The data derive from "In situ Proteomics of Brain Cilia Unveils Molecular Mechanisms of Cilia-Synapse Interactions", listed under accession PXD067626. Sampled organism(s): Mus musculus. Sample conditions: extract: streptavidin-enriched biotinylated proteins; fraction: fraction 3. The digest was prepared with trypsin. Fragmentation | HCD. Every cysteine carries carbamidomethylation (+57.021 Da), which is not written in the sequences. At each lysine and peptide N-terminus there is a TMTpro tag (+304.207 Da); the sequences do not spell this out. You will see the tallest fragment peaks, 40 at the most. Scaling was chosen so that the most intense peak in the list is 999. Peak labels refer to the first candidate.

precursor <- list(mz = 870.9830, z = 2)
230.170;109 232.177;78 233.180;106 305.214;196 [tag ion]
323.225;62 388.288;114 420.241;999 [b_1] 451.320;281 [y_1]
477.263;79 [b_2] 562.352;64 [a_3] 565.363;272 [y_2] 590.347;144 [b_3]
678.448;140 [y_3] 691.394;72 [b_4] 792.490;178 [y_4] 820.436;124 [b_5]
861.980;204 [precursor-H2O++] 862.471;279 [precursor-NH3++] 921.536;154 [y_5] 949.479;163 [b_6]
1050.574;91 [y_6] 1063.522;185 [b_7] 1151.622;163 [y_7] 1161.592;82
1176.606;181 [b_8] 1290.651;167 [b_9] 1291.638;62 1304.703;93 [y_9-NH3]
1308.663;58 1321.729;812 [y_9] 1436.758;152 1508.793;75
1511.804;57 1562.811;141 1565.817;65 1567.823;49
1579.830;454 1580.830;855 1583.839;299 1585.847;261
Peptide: N(+0.98)GITEENLNK
How sure: 99%
PTMs: deamidation on N1
Chemical formula: C62[13C]14H127N15[15N]4O26
Theoretical neutral mass: 1739.9551 Da
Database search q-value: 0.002
From protein: Syntaxin-binding protein 1 (Stxbp1, O08599)
Location: 416-425
Taxon: Mus musculus
Order taken from the database: none